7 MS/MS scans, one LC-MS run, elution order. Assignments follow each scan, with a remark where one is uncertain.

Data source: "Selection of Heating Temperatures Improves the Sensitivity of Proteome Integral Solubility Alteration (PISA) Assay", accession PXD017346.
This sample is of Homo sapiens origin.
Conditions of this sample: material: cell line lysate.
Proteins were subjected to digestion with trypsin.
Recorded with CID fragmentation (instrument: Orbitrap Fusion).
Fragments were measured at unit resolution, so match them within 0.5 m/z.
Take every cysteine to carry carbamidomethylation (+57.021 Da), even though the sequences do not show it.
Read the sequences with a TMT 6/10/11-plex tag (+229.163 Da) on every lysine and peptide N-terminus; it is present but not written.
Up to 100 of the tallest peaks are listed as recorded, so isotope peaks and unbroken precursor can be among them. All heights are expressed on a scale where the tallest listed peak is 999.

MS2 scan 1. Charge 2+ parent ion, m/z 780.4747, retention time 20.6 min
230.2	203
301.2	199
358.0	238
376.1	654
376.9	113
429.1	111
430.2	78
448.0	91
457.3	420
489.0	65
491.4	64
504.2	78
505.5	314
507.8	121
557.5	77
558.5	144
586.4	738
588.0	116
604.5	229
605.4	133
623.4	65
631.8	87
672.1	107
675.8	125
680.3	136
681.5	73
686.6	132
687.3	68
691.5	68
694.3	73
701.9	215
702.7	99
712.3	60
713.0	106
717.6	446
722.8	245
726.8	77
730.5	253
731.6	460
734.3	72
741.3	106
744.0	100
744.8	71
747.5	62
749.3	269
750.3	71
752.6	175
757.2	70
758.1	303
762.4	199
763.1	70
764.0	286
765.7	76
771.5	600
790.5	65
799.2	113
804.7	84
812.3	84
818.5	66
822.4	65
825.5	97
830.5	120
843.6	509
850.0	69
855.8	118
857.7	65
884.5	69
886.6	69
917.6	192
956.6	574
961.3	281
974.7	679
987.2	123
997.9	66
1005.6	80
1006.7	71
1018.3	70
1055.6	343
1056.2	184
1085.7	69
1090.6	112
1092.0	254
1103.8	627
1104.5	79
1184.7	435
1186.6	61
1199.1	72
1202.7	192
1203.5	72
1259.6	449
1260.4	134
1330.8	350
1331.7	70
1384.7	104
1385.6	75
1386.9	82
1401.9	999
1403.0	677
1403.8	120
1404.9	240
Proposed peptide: AGVEGSLIVEK
Confidence in the match: near certain
Competing matches: nothing close
Precursor neutral mass: 1558.935 Da | Order taken from the database: none
Peak assignments: 301.2 b1, 376.1 y1, 457.3 b3, 505.5 y2, 558.5 a4, 586.4 b4, 604.5 y3, 712.3 b6-H2O, 717.6 y4, 730.5 b6, 771.5 precursor-H2O++, 825.5 b7-H2O, 830.5 y5, 843.6 b7, 917.6 y6, 956.6 b8, 974.7 y7, 1055.6 b9, 1085.7 y8-H2O, 1103.8 y8, 1184.7 b10, 1202.7 y9, 1203.5 y9 isotope, 1259.6 y10

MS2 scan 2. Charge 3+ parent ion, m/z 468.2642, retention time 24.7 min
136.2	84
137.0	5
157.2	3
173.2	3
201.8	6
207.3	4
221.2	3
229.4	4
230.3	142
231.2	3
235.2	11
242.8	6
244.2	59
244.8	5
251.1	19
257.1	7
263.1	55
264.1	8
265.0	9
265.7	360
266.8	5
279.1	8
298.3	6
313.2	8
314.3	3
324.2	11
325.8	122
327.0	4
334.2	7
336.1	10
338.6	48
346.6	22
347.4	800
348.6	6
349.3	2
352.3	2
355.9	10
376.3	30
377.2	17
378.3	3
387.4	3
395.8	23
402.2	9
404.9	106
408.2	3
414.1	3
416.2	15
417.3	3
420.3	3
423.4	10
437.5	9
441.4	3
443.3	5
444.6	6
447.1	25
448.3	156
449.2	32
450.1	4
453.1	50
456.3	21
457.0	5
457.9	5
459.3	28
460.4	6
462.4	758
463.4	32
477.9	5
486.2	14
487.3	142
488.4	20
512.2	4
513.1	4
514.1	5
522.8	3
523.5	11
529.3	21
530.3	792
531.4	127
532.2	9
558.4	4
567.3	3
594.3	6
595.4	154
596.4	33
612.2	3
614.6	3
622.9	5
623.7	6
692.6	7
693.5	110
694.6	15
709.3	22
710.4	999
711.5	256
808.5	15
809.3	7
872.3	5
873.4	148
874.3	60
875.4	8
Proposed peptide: FAFDYAT(-h2o)K
Confidence in the match: very likely
Competing matches: nothing close
Precursor neutral mass: 1401.771 Da | Order taken from the database: F1-A2
Peak assignments: 136.2 imm. Y, 230.3 y2++, 265.7 y3++, 347.4 y4++, 376.3 y1, 395.8 y5-H2O++, 404.9 y5++, 448.3 b2, 449.2 b2 isotope, 459.3 y2, 460.4 y2 isotope, 462.4 precursor-H2O+++, 530.3 y3, 531.4 y3 isotope, 595.4 b3, 596.4 b3 isotope, 693.5 y4, 694.6 y4 isotope, 710.4 b4, 711.5 b4 isotope, 873.4 b5, 874.3 b5 isotope

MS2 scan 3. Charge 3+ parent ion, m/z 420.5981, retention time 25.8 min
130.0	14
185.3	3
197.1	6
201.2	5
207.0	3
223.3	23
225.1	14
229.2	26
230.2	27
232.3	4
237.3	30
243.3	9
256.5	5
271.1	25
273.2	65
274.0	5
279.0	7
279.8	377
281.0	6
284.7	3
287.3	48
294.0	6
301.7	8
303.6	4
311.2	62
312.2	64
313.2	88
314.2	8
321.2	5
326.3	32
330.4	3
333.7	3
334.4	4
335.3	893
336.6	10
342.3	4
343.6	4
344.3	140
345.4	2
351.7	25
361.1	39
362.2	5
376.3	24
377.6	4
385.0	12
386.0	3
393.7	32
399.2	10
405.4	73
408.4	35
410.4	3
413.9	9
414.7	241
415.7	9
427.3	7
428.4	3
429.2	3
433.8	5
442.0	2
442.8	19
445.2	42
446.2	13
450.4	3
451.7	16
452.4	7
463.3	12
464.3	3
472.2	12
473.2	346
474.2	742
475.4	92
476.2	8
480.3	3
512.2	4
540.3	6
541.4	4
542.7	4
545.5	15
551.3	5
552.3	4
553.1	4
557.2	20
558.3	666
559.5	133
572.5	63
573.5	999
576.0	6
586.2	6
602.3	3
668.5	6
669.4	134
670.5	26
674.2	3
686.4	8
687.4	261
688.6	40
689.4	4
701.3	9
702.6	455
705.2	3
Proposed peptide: MLVELS(-h2o)K
Confidence in the match: very likely
Competing matches: nothing close
Precursor neutral mass: 1258.772 Da | Order taken from the database: none
Peak assignments: 223.3 y2++, 279.8 y3++, 335.3 y4-H2O++, 344.3 y4++, 351.7 b4++, 361.1 b1, 362.2 b1 isotope, 376.3 y1, 393.7 y5++, 408.4 b5++, 414.7 precursor-H2O+++, 445.2 y2, 446.2 y2 isotope, 474.2 b2, 475.4 b2 isotope, 558.3 y3, 559.5 y3 isotope, 669.4 y4-H2O, 670.5 y4-H2O isotope, 687.4 y4, 688.6 y4 isotope

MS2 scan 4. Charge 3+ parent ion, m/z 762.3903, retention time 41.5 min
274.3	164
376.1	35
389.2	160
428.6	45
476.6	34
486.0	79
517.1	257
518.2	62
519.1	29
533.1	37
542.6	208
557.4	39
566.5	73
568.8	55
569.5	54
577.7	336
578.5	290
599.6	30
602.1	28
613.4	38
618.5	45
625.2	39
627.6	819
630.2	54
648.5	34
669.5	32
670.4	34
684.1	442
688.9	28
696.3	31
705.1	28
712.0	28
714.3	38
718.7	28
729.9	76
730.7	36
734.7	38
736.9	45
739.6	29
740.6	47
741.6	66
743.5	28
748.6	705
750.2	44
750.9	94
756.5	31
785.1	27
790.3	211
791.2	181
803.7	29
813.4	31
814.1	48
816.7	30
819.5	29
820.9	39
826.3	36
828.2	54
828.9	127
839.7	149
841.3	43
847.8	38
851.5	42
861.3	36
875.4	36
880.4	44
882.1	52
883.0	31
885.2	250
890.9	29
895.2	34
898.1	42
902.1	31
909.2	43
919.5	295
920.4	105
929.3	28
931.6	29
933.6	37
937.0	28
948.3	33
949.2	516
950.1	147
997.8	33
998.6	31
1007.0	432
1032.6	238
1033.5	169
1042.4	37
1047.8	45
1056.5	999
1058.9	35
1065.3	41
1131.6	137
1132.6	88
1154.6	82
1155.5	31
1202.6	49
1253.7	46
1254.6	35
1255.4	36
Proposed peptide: HTWSN(deam)NLAVLECLQDVR
Confidence in the match: likely
Competing matches: HTWSNN(deam)LAVLECLQDVR - long shot
Precursor neutral mass: 2284.149 Da
Peak assignments for the first candidate: 274.3 y2, 389.2 y3, 517.1 y4 or y8++, 542.6 b7++, 577.7 b8++, 627.6 b9++, 684.1 b10++, 748.6 b11++, 790.3 y6, 828.9 b12++, 885.2 b13++, 919.5 y7, 920.4 y7 isotope, 949.2 b14++, 1007.0 b15++, 1032.6 y8, 1033.5 y8 isotope, 1056.5 b16++, 1131.6 y9, 1132.6 y9 isotope, 1154.6 b8, 1155.5 b8 isotope, 1202.6 y10, 1253.7 b9, 1254.6 b9 isotope

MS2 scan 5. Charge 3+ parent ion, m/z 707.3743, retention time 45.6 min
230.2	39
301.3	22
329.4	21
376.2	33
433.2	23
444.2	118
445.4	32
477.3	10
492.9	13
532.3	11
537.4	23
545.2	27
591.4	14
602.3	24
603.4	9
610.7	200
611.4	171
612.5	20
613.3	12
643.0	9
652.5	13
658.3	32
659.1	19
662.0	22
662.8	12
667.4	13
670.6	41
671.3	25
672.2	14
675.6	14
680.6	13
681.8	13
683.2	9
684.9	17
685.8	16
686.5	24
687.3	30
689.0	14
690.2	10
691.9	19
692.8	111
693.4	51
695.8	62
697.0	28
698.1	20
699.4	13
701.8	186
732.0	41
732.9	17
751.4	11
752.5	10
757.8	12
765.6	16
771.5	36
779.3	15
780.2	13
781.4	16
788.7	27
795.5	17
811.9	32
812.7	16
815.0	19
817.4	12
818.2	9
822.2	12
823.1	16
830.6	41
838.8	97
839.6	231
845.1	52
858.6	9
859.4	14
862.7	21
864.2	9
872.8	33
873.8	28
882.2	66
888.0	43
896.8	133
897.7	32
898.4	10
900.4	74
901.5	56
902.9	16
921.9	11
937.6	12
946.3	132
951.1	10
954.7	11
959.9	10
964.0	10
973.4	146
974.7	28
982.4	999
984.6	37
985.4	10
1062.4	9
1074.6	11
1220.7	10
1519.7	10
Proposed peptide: unidentified
Precursor neutral mass: 2119.101 Da

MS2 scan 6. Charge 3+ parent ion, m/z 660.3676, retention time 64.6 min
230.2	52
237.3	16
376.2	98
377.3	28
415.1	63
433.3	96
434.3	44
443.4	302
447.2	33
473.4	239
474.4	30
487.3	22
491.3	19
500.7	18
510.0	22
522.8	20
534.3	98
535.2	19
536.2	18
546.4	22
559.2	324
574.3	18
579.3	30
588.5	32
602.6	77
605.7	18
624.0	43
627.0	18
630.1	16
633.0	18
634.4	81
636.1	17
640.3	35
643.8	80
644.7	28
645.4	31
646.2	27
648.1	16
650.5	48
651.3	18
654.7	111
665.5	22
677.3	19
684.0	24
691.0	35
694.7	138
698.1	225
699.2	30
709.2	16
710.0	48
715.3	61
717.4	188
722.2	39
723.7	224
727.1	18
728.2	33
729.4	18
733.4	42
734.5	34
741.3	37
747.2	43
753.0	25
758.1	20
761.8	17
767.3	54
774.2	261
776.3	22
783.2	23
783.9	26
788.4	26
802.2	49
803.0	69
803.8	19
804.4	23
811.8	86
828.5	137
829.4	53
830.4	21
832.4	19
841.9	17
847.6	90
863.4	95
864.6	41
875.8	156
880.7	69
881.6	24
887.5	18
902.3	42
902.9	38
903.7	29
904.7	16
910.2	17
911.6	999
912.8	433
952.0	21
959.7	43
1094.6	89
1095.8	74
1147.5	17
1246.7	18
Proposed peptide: GSIFVVFDSIESAK plus a sodium ion in place of a proton (+21.982 Da), site not determined
Confidence in the match: toss-up
Competing matches: nothing close
Precursor neutral mass: 1978.081 Da
Peak assignments: 376.2 y1, 377.3 y1 isotope, 447.2 y2, 487.3 b3, 534.3 y3, 535.2 y3 isotope, 559.2 b8++, 624.0 y9++, 634.4 b4, 645.4 y4-H2O, 654.7 precursor-H2O+++, 723.7 b11++, 733.4 b5, 776.3 y5, 863.4 y6, 864.6 y6 isotope

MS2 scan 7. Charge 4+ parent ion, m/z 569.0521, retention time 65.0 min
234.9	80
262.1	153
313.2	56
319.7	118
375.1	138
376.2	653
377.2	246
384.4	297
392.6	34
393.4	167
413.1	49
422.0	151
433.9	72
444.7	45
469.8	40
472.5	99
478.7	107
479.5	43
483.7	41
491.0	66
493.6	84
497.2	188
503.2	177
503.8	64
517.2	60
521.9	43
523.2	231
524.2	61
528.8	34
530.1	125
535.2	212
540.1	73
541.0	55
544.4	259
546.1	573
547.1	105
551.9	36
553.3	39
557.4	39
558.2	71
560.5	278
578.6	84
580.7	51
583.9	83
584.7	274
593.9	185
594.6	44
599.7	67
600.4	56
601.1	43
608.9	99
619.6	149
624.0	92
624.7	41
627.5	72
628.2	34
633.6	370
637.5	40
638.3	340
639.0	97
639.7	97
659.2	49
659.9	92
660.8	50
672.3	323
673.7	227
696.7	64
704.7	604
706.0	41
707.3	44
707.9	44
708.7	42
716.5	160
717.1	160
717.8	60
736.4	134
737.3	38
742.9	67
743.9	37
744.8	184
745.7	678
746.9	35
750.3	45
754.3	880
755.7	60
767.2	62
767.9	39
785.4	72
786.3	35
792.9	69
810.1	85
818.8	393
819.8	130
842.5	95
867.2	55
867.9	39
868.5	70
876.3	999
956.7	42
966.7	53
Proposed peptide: no confident match
Precursor neutral mass: 2272.179 Da